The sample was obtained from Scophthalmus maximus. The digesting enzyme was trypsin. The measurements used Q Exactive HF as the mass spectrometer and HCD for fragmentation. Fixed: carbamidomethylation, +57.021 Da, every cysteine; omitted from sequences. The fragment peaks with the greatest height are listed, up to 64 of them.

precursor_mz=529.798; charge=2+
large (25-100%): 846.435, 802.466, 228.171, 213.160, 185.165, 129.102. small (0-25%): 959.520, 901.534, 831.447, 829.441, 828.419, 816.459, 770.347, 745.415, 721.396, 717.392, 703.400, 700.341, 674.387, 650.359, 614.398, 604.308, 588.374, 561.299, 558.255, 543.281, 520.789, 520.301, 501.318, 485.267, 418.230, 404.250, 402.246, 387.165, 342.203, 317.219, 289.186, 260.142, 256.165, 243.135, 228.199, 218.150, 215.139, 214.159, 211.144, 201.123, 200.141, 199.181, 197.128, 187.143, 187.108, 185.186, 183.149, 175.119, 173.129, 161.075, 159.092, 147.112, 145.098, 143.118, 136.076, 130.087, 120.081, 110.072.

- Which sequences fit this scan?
  VIELWEAAK (prob. 99%)

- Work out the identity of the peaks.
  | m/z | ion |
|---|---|
| 129.102 | y1-H2O |
| 130.087 | y1-NH3 |
| 147.112 | y1 |
| 159.092 | immonium W |
| 185.165 | a2 |
| 200.141 | y2-H2O |
| 201.123 | y2-NH3 |
| 213.160 | b2 |
| 218.150 | y2 |
| 289.186 | y3 |
| 342.203 | b3 |
| 387.165 | internal-WEA |
| 418.230 | y4 |
| 520.789 | p-H2O++ |
| 558.255 | internal-ELWE |
| 604.308 | y5 |
| 717.392 | y6 |
| 828.419 | y7-H2O |
| 846.435 | y7 |
| 959.520 | y8 |

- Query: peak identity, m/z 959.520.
  The ion y8 accounts for m/z 959.520: the last 8 residues (IELWEAAK), charge 1+.

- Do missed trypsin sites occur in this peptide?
  No missed sites.

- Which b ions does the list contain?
  b2 and b3.